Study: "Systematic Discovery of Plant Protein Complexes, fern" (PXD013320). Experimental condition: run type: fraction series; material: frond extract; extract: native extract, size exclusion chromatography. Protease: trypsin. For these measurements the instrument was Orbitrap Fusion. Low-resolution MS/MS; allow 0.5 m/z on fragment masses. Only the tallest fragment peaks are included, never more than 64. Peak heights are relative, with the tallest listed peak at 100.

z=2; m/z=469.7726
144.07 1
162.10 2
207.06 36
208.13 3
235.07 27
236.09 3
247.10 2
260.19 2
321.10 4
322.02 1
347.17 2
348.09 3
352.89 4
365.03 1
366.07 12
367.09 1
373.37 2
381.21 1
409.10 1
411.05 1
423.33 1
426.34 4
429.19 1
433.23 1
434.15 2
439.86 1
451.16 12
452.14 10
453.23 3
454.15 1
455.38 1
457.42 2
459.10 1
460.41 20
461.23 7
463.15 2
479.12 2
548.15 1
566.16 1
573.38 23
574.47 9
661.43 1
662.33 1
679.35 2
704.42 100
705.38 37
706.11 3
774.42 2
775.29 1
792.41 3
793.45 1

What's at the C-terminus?
That is lysine (K).

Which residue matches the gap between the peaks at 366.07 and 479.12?
The match is leucine or isoleucine (L/I): gap 113.05, residue mass 113.08.

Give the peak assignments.
460.41 [y4] | 573.38 [y5 +L] | 704.42 [y6 +M] | 352.89 [y6²⁺] | 426.34 [y7²⁺ +F] | 235.07 [b2 +SF] | 366.07 [b3 +M] | 479.12 [b4 +L] | 792.41 [b7 +SLL] | 348.09 [b3-H2O] | 207.06 [a2] | 451.16 [a4] | 367.09 [b3+i] | 574.47 [y5+i] | 705.38 [y6+i] | 793.45 [b7+i]

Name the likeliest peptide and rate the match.
SFMLSLLK
Estimated confidence: 0.99

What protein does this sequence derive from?
Uncharacterized protein (KP509_21G072300, A0A8T2SBT5), residues 190 to 197.

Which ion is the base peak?
The peak at m/z 704.42 comes from y6, that is, the last 6 residues (MLSLLK), charge 1+.